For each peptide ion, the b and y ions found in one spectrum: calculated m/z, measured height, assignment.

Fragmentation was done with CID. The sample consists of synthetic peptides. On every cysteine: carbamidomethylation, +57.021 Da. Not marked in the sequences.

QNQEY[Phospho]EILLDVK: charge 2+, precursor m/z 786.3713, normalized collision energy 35
243.109 30 b2
246.181 260 y2
361.208 859 y3
371.167 40 b3
415.255 60 y7 2+
474.292 739 y4
500.210 60 b4
536.770 20 y8 2+
587.376 999 y5
601.291 70 y9 2+
665.321 270 y10 2+
700.460 350 y6
722.342 320 y11 2+
743.240 270 b5
829.503 340 y7
872.282 50 b6
985.366 140 b7
1072.533 460 y8
1098.450 130 b8
1201.575 300 y9
1211.534 110 b9
1326.561 140 b10
1329.634 30 y10
1425.630 100 b11
1443.677 20 y11

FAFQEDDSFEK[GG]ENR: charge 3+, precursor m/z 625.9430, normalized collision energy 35
219.113 140 b2
289.162 70 y2
330.675 30 y4 2+
366.181 60 b3
395.196 20 y5 2+
418.204 100 y3
468.730 60 y6 2+
494.240 50 b4
512.246 170 y7 2+
569.760 70 y8 2+
660.342 110 y4
691.795 430 y10 2+
729.812 20 b11 2+
738.309 50 b6
755.824 360 y11 2+
789.385 90 y5
794.334 20 b12 2+
829.358 999 y12 2+
851.355 20 b13 2+
853.336 50 b7
864.877 190 y13 2+
936.453 20 y6
940.368 30 b8
1023.485 30 y7
1087.437 10 b9
1138.512 20 y8
1216.479 10 b10
1382.582 10 y10

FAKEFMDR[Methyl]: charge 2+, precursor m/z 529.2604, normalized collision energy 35
189.135 110 y1
219.113 40 b2
304.162 40 y2
347.208 80 b3
420.208 999 y6 2+
435.202 120 y3
455.726 300 y7 2+
476.250 260 b4
582.270 519 y4
623.319 60 b5
711.313 769 y5
754.359 40 b6
839.408 210 y6
869.386 150 b7
910.445 60 y7

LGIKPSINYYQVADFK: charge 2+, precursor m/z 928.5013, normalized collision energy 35
294.181 50 y2
409.208 20 y3
412.292 20 b4
480.245 30 y4
579.314 30 y5
707.372 20 y6
709.461 40 b7
722.859 40 y12 2+
781.914 20 b14 2+
786.906 240 y13 2+
823.504 20 b8
843.448 30 y14 2+
855.448 10 b15 2+
870.436 50 y7
871.959 40 y15 2+
986.567 30 b9
1033.499 40 y8
1147.542 110 y9
1149.630 50 b10
1260.626 30 y10
1277.689 40 b11
1347.658 40 y11
1376.757 50 b12
1444.711 999 y12
1447.794 50 b13
1562.821 170 b14
1572.806 10 y13
1709.890 10 b15

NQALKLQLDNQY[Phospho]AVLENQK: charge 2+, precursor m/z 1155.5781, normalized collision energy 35
389.214 170 y3
427.230 70 b4
518.257 180 y4
555.325 40 b5
586.771 10 y9 2+
631.341 450 y5
633.844 30 b11 2+
668.409 210 b6
730.409 180 y6
790.877 40 b13 2+
796.468 150 b7
801.446 240 y7
821.877 20 y13 2+
840.411 20 b14 2+
878.419 20 y14 2+
896.953 10 b15 2+
909.552 230 b8
942.467 310 y15 2+
961.475 50 b16 2+
999.009 240 y16 2+
1018.496 10 b17 2+
1024.579 619 b9
1034.527 400 y17 2+
1044.476 240 y8
1082.525 240 b18 2+
1098.557 200 y18 2+
1138.621 999 b10
1172.535 20 y9
1266.680 110 b11
1286.578 839 y10
1401.605 450 y11
1509.710 140 b12
1514.689 370 y12
1580.747 90 b13
1642.747 30 y13
1679.815 380 b14
1755.831 360 y14
1792.899 210 b15
1883.926 70 y15
1921.942 200 b16

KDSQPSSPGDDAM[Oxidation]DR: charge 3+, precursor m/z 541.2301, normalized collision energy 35
254.613 10 y4 2+
290.146 20 y2
322.156 30 b6 2+
365.672 20 b7 2+
369.640 20 y6 2+
414.198 30 b8 2+
437.181 80 y3
442.709 60 b9 2+
446.677 999 y8 2+
459.220 140 b4
490.193 100 y9 2+
500.223 60 b10 2+
508.218 60 y4
557.736 20 b11 2+
582.235 240 y11 2+
593.255 40 b12 2+
623.245 70 y5
643.305 70 b6
666.772 20 b13 2+
724.286 10 b14 2+
730.337 390 b7
738.272 30 y6
795.294 40 y7
892.346 100 y8
979.379 30 y9

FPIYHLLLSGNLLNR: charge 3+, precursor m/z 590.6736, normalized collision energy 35
175.119 20 y1
201.627 10 y3 2+
245.128 60 b2
258.169 10 y4 2+
289.162 210 y2
315.190 20 y5 2+
329.671 20 b5 2+
343.701 30 y6 2+
358.213 20 b3
386.213 180 b6 2+
387.217 150 y7 2+
402.246 839 y3
442.755 599 b7 2+
443.759 300 y8 2+
499.297 609 b8 2+
500.301 180 y9 2+
515.330 250 y4
521.276 30 b4
542.813 170 b9 2+
556.843 90 y10 2+
571.324 130 b10 2+
625.372 60 y11 2+
628.345 330 b11 2+
629.373 340 y5
658.335 150 b5
684.887 619 b12 2+
686.394 789 y6
706.904 110 y12 2+
741.429 160 b13 2+
763.446 490 y13 2+
771.419 230 b6
773.426 999 y7
798.451 50 b14 2+
811.972 290 y14 2+
884.503 320 b7
886.510 529 y8
997.587 150 b8
999.595 100 y9
1084.619 40 b9
1141.641 30 b10
1255.683 20 b11

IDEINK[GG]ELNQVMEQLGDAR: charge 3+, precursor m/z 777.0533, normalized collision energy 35
229.118 50 b2
246.156 270 y2
330.177 20 y6 2+
358.161 150 b3
361.183 140 y3
414.217 20 b6 2+
418.204 500 y4
460.219 90 y8 2+
471.245 110 b4
478.738 10 b7 2+
509.753 50 y9 2+
531.289 360 y5
535.280 20 b8 2+
573.782 50 y10 2+
585.288 110 b5
592.301 70 b9 2+
630.804 170 y11 2+
656.331 350 b10 2+
659.347 310 y6
687.346 150 y12 2+
705.865 380 b11 2+
751.867 180 y13 2+
788.390 410 y7
827.426 320 b6
835.906 70 b13 2+
872.936 220 y14 2+
899.936 220 b14 2+
919.430 999 y8
929.957 370 y15 2+
956.468 759 b7
984.988 180 b16 2+
986.499 210 y16 2+
1018.499 250 y9
1042.502 250 b17 2+
1051.021 340 y17 2+
1069.552 200 b8
1078.020 150 b18 2+
1108.534 60 y18 2+
1146.557 40 y10
1183.595 70 b9
1260.600 30 y11
1311.654 50 b10
1410.722 70 b11
1541.763 20 b12
1670.805 10 b13

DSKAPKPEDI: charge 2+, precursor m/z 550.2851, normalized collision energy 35
203.066 10 b2
247.129 30 y2
314.177 10 b6 2+
331.161 80 b3
385.208 60 y7 2+
402.198 390 b4
427.224 120 b8 2+
449.256 290 y8 2+
473.224 380 y4
484.738 440 b9 2+
492.772 999 y9 2+
499.251 20 b5
601.319 60 y5
627.346 100 b6
698.372 999 y6
724.399 10 b7
769.409 599 y7
853.441 70 b8
897.504 30 y8
968.468 30 b9

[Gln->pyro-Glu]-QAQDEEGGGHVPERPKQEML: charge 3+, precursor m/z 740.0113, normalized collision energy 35
263.142 30 y2
311.135 180 b3
373.199 20 y6 2+
392.185 10 y3
426.162 200 b4
451.250 50 y7 2+
515.771 30 y8 2+
520.244 40 y4
546.223 20 b11 2+
555.205 150 b5
564.298 969 y9 2+
594.749 10 b12 2+
613.832 240 y10 2+
648.339 40 y5
659.271 30 b13 2+
682.361 100 y11 2+
684.247 60 b6
710.872 90 y12 2+
745.391 40 y6
767.893 999 y14 2+
832.415 739 y15 2+
849.895 70 b16 2+
896.936 380 y16 2+
901.492 30 y7
913.924 20 b17 2+
954.449 440 y17 2+
978.446 190 b18 2+
992.370 160 b10
1043.966 110 b19 2+
1053.997 10 y19 2+
1091.439 350 b11
1127.588 240 y9
1226.656 20 y10

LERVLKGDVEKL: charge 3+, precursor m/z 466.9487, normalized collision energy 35
243.134 40 b2
244.658 10 y4 2+
260.197 70 y2
370.245 130 b6 2+
389.239 60 y3
394.729 60 y7 2+
398.756 60 b7 2+
399.235 60 b3
451.271 120 y8 2+
456.269 160 b8 2+
488.308 70 y4
498.303 70 b4
505.803 60 b9 2+
570.325 200 b10 2+
578.856 70 y10 2+
603.335 50 y5
611.388 380 b5
634.372 999 b11 2+
643.377 599 y11 2+
660.356 230 y6
739.482 70 b6
788.451 20 y7
911.531 20 b8
1010.599 10 b9
1139.642 20 b10

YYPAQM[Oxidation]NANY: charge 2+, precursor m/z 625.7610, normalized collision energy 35
182.081 217 y1
296.124 565 y2
327.134 391 b2
367.161 130 y3
424.187 130 b3
481.204 565 y4
495.224 521 b4
756.298 434 y6
770.318 869 b6
884.361 261 b7
924.388 348 y8
955.398 999 b8
1069.441 825 b9

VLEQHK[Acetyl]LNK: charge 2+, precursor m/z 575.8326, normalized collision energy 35
213.160 310 b2
261.156 360 y2
272.676 30 y4 2+
341.206 70 y5 2+
342.202 210 b3
374.240 320 y3
389.216 90 b6 2+
405.235 190 y6 2+
445.758 210 b7 2+
469.756 819 y7 2+
470.261 70 b4
502.780 310 b8 2+
526.298 979 y8 2+
544.345 999 y4
607.320 300 b5
681.404 779 y5
777.425 400 b6
809.463 749 y6
890.509 869 b7
938.505 989 y7
1004.552 549 b8
1051.589 50 y8

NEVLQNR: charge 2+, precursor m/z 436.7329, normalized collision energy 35
175.119 10 y1
244.093 569 b2
265.656 20 y4 2+
289.162 110 y2
315.190 60 y5 2+
343.161 639 b3
379.711 70 y6 2+
417.220 290 y3
456.245 130 b4
530.305 899 y4
584.304 50 b5
629.373 999 y5
698.347 10 b6